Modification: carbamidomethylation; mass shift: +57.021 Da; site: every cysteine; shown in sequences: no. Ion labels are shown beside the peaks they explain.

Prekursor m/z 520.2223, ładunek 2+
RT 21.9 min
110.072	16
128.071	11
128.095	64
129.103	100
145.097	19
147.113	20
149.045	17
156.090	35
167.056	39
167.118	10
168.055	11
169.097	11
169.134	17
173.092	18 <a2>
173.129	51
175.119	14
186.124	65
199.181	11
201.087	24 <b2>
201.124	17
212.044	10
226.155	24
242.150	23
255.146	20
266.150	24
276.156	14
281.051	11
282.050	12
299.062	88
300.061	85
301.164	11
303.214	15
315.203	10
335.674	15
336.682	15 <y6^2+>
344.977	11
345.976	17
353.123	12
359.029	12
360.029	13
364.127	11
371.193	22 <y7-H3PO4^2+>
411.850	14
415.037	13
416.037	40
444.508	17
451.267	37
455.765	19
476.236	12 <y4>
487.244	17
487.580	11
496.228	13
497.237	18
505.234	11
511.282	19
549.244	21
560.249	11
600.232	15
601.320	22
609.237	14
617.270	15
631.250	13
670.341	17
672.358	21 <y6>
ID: AES(ph)PVKEEA (long shot)
Neutral mass: 1038.430 Da

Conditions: Sample source (organism): Homo sapiens. Sample details: material: brain tissue, entorhinal cortex; clinical group: Alzheimer's disease (Braak stage III-IV); extract: Fe(III)-IMAC phosphopeptide enrichment. Proteins were digested with trypsin. Instrument used: Q Exactive HF. Fragmentation used: HCD.